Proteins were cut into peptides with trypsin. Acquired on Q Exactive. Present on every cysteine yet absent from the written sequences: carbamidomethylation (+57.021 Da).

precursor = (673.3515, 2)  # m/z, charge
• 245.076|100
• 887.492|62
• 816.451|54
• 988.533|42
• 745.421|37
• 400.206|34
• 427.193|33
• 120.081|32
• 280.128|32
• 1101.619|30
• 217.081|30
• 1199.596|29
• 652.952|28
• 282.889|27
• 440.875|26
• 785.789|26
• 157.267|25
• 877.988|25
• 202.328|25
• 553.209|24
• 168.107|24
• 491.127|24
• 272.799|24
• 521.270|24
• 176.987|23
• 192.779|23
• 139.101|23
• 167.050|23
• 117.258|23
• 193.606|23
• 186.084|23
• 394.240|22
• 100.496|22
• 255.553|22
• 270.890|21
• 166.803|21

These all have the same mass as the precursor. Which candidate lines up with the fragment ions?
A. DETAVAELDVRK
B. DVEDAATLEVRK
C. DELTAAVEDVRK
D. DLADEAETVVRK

C
Looking at matched b and y ions, we get 3 for A, 1 for B, 7 for C and 1 for D.

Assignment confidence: confident
Ions assigned: 217.081 a(2), 245.076 b(2), 745.421 y(6), 816.451 y(7), 887.492 y(8), 988.533 y(9), 1101.619 y(10), 1199.596 b(11)